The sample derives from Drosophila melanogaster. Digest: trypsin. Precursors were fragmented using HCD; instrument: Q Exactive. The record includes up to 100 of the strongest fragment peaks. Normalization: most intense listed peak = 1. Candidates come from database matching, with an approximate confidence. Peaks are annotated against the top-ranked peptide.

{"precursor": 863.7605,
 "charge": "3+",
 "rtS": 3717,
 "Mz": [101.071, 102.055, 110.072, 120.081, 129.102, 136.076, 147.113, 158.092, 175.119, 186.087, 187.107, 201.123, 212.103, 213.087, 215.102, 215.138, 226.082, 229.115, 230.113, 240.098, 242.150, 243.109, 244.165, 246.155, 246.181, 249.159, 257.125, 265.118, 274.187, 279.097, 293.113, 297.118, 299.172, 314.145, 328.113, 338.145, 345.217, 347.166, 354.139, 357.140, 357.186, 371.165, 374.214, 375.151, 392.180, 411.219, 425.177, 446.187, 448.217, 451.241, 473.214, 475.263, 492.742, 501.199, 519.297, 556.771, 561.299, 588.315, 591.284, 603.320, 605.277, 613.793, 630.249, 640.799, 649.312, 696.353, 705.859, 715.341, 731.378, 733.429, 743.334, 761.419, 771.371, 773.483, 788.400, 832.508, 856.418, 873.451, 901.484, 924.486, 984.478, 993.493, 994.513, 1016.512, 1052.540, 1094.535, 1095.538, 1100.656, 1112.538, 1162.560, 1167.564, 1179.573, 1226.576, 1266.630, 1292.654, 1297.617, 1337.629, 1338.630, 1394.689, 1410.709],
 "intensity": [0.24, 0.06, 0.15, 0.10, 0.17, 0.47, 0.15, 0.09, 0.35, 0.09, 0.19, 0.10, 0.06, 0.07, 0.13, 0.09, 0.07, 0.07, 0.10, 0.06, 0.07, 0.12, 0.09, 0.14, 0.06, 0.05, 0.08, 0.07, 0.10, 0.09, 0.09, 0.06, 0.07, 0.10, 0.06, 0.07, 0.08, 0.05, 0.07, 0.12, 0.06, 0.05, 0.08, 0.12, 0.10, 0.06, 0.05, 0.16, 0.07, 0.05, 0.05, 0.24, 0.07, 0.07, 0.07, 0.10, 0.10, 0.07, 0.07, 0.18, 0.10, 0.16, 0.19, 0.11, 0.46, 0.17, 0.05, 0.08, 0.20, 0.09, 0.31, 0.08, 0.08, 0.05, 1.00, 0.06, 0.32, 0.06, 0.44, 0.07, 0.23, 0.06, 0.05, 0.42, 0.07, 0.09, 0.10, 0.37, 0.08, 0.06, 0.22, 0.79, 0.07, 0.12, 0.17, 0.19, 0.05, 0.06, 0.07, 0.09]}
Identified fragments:
  175.119 y1 +R
  246.155 y2 +A
  374.214 y3 +Q
  475.263 y4 +T
  603.320 y5 +Q
  731.378 y6 +Q
  788.400 y7 +G
  901.484 y8 +I
  451.241 y8^2+
  1016.512 y9 +D
  1179.573 y10 +Y
  1292.654 y11 +I
  293.113 b2 +YE
  630.249 b5 +AHE
  743.334 b6 +L
  856.418 b7 +L
  984.478 b8 +Q
  492.742 b8^2+
  1112.538 b9 +Q
  556.771 b9^2+
  1226.576 b10 +N
  613.793 b10^2+
  1297.617 b11 +A
  649.312 b11^2+
  1410.709 b12 +I
  705.859 b12^2+
  158.092 y1-NH3
  357.186 y3-NH3
  771.371 y7-NH3
  1094.535 b9-H2O
  605.277 b10-NH3^2+
  640.799 b11-NH3^2+
  265.118 a2
  715.341 a6
  186.087 int NA
  212.103 int QT-H2O
  230.113 int QT
  242.150 int LQ
  243.109 int QN
  257.125 int QQ
  279.097 int YD
  299.172 int NAI
  314.145 int QNA
  338.145 int EAH
  371.165 int QQN
  392.180 int IYD
  101.071 imm(Q)
  102.055 imm(E)
  110.072 imm(H)
  136.076 imm(Y)
  1095.538 b9-H2O isotope
Peptide matches: {"YEAHELLQQNAIYDIGQQTQAR": "very high, 99%"}
Modified residues: none
Elemental formula: C112H173N33O38
Calculated mass: 2588.2619 Da
Error: -0.9 ppm
Explained intensity: 67%
Bond coverage: 18 of 21
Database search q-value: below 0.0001
Stretches of unproven order: Y1-E2, A3-E5